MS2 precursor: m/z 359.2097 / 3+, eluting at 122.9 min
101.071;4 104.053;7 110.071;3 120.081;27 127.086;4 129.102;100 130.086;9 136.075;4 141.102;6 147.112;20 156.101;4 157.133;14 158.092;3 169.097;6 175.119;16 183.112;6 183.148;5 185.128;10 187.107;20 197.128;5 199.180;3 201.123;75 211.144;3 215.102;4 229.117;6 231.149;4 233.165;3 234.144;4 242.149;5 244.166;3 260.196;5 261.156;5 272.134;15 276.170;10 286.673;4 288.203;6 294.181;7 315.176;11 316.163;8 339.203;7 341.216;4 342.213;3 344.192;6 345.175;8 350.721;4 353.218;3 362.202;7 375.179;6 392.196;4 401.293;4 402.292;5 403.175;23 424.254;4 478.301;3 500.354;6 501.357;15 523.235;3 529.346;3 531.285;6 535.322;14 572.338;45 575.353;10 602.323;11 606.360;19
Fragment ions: [(147.112, "y(1) +K"), (234.144, "y(2) +S"), (362.202, "y(3) +Q"), (572.338, "y(5) +PI"), (286.673, "y(5)²⁺"), (350.721, "y(6)²⁺ +K"), (424.254, "y(7)²⁺ +F"), (229.117, "b(2) +DL"), (129.102, "y(1)-H2O"), (130.086, "y(1)-NH3"), (344.192, "y(3)-H2O"), (345.175, "y(3)-NH3"), (201.123, "a(2)"), (339.203, "internal-PIQ"), (101.071, "Q immonium"), (120.081, "F immonium")]
ID: DLFKPIQSK (99%)
Mods: none | Elemental formula: C50H82N12O14 | Precursor mass error: -0.1 ppm | Matched intensity: 49% | Bond coverage: 6 of 8 | Organism: Homo sapiens

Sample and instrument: Organism(s): Homo sapiens. Experimental condition: material: primary fallopian tube epithelial cells. The peptides come from proteins digested with trypsin. Fragmentation method: HCD.